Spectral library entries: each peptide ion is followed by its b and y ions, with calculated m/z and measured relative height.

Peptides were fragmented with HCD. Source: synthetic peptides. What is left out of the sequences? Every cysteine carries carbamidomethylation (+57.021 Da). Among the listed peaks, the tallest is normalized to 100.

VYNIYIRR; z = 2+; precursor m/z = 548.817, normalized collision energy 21
(922.515,100) b7
(766.413,18) b6
(607.367,33) y4
(499.283,17) y7^2+
(490.266,21) b4
(417.751,49) y6^2+
(377.182,26) b3
(263.139,19) b2
(175.119,84) y1

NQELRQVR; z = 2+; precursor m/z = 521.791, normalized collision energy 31
(868.464,63) b7
(800.474,8) y6
(769.395,16) b6
(671.431,3) y5
(641.337,14) b5
(485.235,2) b4
(464.770,16) y7^2+
(434.735,2) b7^2+
(402.246,30) y3
(400.741,8) y6^2+
(385.201,8) b6^2+
(372.151,24) b3
(336.219,83) y5^2+
(274.187,10) y2
(243.109,48) b2
(175.119,100) y1

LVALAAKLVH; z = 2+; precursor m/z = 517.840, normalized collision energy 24
(879.603,36) b9
(822.520,79) y8
(780.534,7) b8
(751.482,24) y7
(667.450,11) b7
(638.398,49) y6
(567.361,26) y5
(539.355,5) b6
(496.324,10) y4
(468.318,9) b5
(461.298,23) y9^2+
(411.763,100) y8^2+
(397.281,12) b4
(376.245,11) y7^2+
(368.229,6) y3
(319.703,1) y6^2+
(284.197,43) b3
(255.145,6) y2
(213.160,51) b2
(156.077,50) y1

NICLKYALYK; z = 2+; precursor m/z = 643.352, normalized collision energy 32
(1139.592,4) b9
(1058.570,100) y8
(976.528,23) b8
(898.540,36) y7
(863.444,25) b7
(792.407,12) b6
(785.456,35) y6
(657.361,36) y5
(629.344,3) b5
(586.331,27) y9^2+
(529.789,63) y8^2+
(501.249,14) b4
(494.297,20) y4
(423.260,16) y3
(388.165,51) b3
(310.176,76) y2
(228.134,43) b2
(147.113,67) y1